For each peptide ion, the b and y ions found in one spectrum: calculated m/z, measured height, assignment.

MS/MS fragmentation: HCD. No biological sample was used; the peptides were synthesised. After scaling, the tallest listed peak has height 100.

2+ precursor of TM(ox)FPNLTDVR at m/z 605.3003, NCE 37
175.119  14 [y1]
249.090  59 [b2]
274.187  81 [y2]
389.214  4 [y3]
396.159  7 [b3]
407.725  8 [y7(2+)]
481.259  2 [y8(2+)]
490.262  6 [y4]
603.346  6 [y5]
717.389  14 [y6]
814.442  100 [y7]
961.510  54 [y8]

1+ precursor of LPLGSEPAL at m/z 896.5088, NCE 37
132.102  4 [y1]
203.139  23 [y2]
211.144  100 [b2]
300.192  73 [y3]
324.228  11 [b3]
381.250  26 [b4]
429.234  2 [y4]
468.282  10 [b5]
597.324  11 [b6]
694.377  1 [b7]
765.414  4 [b8]
783.425  6 [y8]

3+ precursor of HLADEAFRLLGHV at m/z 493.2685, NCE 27
118.086  14 [y1]
251.150  57 [b2]
255.145  14 [y2]
312.167  14 [y3]
437.214  14 [b4]
456.774  14 [y8(2+)]
521.296  21 [y9(2+)]
578.809  14 [y10(2+)]
583.819  14 [b10(2+)]
612.330  100 [b11(2+)]
614.328  93 [y11(2+)]
670.870  57 [y12(2+)]
680.860  29 [b12(2+)]

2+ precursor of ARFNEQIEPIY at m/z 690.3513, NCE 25
182.081  13 [y1]
295.165  10 [y2]
373.683  5 [b6(2+)]
392.218  46 [y3]
430.225  7 [b7(2+)]
494.746  8 [b8(2+)]
521.261  6 [y4]
543.272  13 [b9(2+)]
599.814  2 [b10(2+)]
618.299  3 [b5]
746.358  12 [b6]
859.442  20 [b7]
988.485  100 [b8]
1198.621  8 [b10]

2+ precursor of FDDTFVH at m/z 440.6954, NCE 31
156.077  100 [y1]
255.145  37 [y2]
263.103  13 [b2]
378.130  4 [b3]
402.214  9 [y3]
479.177  9 [b4]
503.261  9 [y4]
618.288  19 [y5]
733.315  22 [y6]

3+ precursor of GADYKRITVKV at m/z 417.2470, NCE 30
118.086  27 [y1]
129.066  54 [b2]
173.128  15 [y3(2+)]
244.093  24 [b3]
246.181  36 [y2]
345.250  4 [y3]
346.180  6 [b6(2+)]
358.245  6 [y6(2+)]
402.722  3 [b7(2+)]
422.292  17 [y7(2+)]
446.297  5 [y4]
453.246  8 [b8(2+)]
503.824  63 [y8(2+)]
561.338  100 [y9(2+)]
566.827  26 [b10(2+)]
596.856  6 [y10(2+)]
691.352  3 [b6]
843.577  4 [y7]
905.484  6 [b8]
1004.552  14 [b9]

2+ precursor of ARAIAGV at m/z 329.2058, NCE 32
118.086  98 [y1]
175.108  62 [y2]
228.146  29 [b2]
299.183  46 [b3]
412.267  70 [b4]
483.304  41 [b5]
540.325  100 [b6]

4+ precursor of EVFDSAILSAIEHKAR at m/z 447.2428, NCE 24
175.119  1 [y1]
229.118  2 [b2]
246.156  1 [y2]
256.159  2 [y4(2+)]
304.507  3 [y8(3+)]
342.201  12 [y9(3+)]
374.251  1 [y3]
377.222  8 [y6(2+)]
379.896  4 [y10(3+)]
412.741  18 [y7(2+)]
432.586  1 [y12(3+)]
456.257  94 [y8(2+)]
470.928  2 [y13(3+)]
511.310  5 [y4]
512.799  100 [y9(2+)]
519.951  11 [y14(3+)]
569.341  25 [y10(2+)]
578.246  3 [b5]
604.859  8 [y11(2+)]
640.353  6 [y5]
648.375  15 [y12(2+)]
649.283  13 [b6]
705.889  5 [y13(2+)]
753.437  2 [y6]
762.367  5 [b7]
824.474  1 [y7]
911.506  2 [y8]

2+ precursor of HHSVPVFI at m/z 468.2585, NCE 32
132.102  42 [y1]
231.116  6 [b4(2+)]
275.125  81 [b2]
279.170  73 [y2]
279.643  22 [b5(2+)]
329.177  5 [b6(2+)]
362.157  18 [b3]
461.226  100 [b4]
475.292  3 [y4]
558.278  9 [b5]
657.347  83 [b6]
804.415  14 [b7]

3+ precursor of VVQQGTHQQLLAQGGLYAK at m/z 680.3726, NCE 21
147.113  6 [y1]
199.144  67 [b2]
218.150  7 [y2]
327.203  26 [b3]
368.703  8 [y7(2+)]
381.213  7 [y3]
404.222  11 [y8(2+)]
439.728  3 [b8(2+)]
455.261  8 [b4]
460.764  14 [y9(2+)]
494.297  2 [y4]
503.757  55 [b9(2+)]
512.283  2 [b5]
517.306  5 [y10(2+)]
551.319  11 [y5]
560.299  100 [b10(2+)]
608.340  89 [y6]
613.330  2 [b6]
616.841  60 [b11(2+)]
645.364  3 [y12(2+)]
652.359  33 [b12(2+)]
713.894  7 [y13(2+)]
716.389  15 [b13(2+)]
736.399  42 [y7]
744.900  7 [b14(2+)]
750.389  2 [b7]
764.418  6 [y14(2+)]
773.410  4 [b15(2+)]
792.928  33 [y15(2+)]
807.436  76 [y8]
829.952  4 [b16(2+)]
856.958  40 [y16(2+)]
878.448  1 [b8]
911.484  3 [b17(2+)]
920.520  38 [y9]
920.987  93 [y17(2+)]
947.003  3 [b18(2+)]
970.521  8 [y18(2+)]
1006.506  7 [b9]
1033.604  8 [y10]
1119.591  10 [b10]
1161.663  2 [y11]
1232.675  4 [b11]
1303.712  3 [b12]

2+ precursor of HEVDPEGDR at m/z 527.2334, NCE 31
175.119  11 [y1]
267.109  42 [b2]
347.167  8 [y3]
366.177  4 [b3]
481.204  20 [b4]
573.263  100 [y5]
688.290  14 [y6]
787.358  34 [y7]
916.401  30 [y8]

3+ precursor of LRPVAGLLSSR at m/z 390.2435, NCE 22
175.119  4 [y1]
231.637  20 [y4(2+)]
262.151  9 [y2]
269.179  5 [b5(2+)]
270.192  2 [b2]
288.179  4 [y5(2+)]
297.690  11 [b6(2+)]
349.183  100 [y3]
354.232  11 [b7(2+)]
410.774  4 [b8(2+)]
454.290  1 [b9(2+)]
462.267  94 [y4]
466.314  10 [b4]
528.320  1 [y10(2+)]
537.351  14 [b5]
575.351  5 [y5]
594.372  86 [b6]
632.373  12 [y6]
703.410  2 [y7]
707.456  67 [b7]
820.540  1 [b8]

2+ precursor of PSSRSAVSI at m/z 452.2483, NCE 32
132.102  51 [y1]
185.092  7 [b2]
219.134  79 [y2]
258.132  2 [b5(2+)]
293.651  36 [b6(2+)]
343.185  25 [b7(2+)]
386.701  22 [b8(2+)]
428.225  6 [b4]
515.257  7 [b5]
586.294  73 [b6]
632.373  2 [y6]
685.363  100 [b7]
719.405  29 [y7]
772.395  40 [b8]
806.437  83 [y8]

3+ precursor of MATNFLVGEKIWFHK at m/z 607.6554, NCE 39
147.113  100 [y1]
203.085  54 [b2]
216.124  6 [y3(2+)]
284.172  87 [y2]
304.133  11 [b3]
431.240  60 [y3]
522.785  11 [y8(2+)]
572.319  16 [y9(2+)]
617.319  75 [y4]
628.861  8 [y10(2+)]
702.395  6 [y11(2+)]
730.404  31 [y5]
759.417  6 [y12(2+)]
858.498  26 [y6]
987.541  12 [y7]
1044.562  56 [y8]
1143.631  41 [y9]
1256.715  14 [y10]